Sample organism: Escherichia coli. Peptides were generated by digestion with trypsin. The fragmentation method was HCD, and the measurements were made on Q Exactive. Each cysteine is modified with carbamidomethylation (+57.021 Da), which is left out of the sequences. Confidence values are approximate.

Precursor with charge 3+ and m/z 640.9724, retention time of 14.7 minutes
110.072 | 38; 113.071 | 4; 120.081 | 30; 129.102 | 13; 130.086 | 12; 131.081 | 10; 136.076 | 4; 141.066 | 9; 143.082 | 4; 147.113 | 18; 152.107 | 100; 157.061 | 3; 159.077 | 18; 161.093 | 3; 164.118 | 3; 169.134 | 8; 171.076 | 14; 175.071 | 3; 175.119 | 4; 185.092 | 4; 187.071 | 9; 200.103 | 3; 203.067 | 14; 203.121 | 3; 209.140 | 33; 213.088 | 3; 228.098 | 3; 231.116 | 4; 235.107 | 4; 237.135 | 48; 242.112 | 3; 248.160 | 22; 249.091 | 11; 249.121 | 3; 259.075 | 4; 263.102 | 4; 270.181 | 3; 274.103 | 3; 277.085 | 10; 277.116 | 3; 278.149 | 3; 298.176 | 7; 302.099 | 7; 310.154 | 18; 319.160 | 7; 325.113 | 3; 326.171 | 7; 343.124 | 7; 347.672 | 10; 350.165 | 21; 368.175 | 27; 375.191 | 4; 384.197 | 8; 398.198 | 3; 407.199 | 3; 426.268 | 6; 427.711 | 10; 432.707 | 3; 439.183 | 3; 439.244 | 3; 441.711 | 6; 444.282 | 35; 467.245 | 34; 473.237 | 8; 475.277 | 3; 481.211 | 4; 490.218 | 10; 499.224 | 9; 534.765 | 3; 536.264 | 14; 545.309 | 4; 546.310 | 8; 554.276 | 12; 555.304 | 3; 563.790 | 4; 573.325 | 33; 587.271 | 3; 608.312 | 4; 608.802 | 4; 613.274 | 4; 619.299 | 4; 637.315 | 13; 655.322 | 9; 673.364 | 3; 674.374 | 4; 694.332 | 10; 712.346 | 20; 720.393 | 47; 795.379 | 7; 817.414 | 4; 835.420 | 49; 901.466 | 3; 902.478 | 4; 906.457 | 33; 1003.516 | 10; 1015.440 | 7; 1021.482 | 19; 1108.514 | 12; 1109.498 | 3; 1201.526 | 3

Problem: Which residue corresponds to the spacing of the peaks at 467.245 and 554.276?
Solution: Gap 87.031: serine (S), residue mass 87.032.

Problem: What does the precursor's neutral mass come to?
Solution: Subtract 1.00728 from the m/z and multiply the result by 3: 1919.895 Da.

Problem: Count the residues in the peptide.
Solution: It has 17 residues.

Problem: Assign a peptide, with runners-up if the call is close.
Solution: HVMVSTGTSDADFEK(cr)TK, confident, 99%

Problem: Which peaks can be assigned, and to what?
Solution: 147.113 (y1 +K), 248.160 (y2 +T), 444.282 (y3 +K(cr)), 573.325 (y4 +E), 720.393 (y5 +F), 835.420 (y6 +D), 906.457 (y7 +A), 1021.482 (y8 +D), 1108.514 (y9 +S), 237.135 (b2 +HV), 368.175 (b3 +M), 467.245 (b4 +V), 554.276 (b5 +S), 655.322 (b6 +T), 712.346 (b7 +G), 407.199 (b8++ +T), 1201.526 (b12), 129.102 (y1-H2O), 130.086 (y1-NH3), 426.268 (y3-H2O), 817.414 (y6-H2O), 350.165 (b3-H2O), 536.264 (b5-H2O), 637.315 (b6-H2O), 319.160 (b6-H2O++), 694.332 (b7-H2O), 347.672 (b7-H2O++), 795.379 (b8-H2O), 398.198 (b8-H2O++), 441.711 (b9-H2O++), 499.224 (b10-H2O++), 209.140 (a2), 131.081 (int. TG-CO), 141.066 (int. TG-H2O), 159.077 (int. TG), 175.071 (int. SD-CO), 187.071 (int. DA), 203.067 (int. SD), 203.121 (int. VM-CO), 231.116 (int. VM), 235.107 (int. DF-CO), 263.102 (int. DF), 270.181 (int. K(cr)T-CO), 274.103 (int. SDA), 298.176 (int. K(cr)T), 302.099 (int. DAD), 326.171 (int. EK(cr)), 473.237 (int. FEK(cr)), 110.072 (immonium H), 120.081 (immonium F)

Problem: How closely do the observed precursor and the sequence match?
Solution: Referenced to the computed m/z of 640.9718, the error is +1.0 ppm.

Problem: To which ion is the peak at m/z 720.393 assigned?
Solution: At m/z 720.393: y5, corresponding to the last 5 residues (FEKTK), charge 1+.

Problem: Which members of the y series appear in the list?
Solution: y1, y2, y3, y4, y5, y6, y7, y8 and y9.

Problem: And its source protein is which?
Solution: GMP reductase (guaC, Q8X984), residues 98 to 114.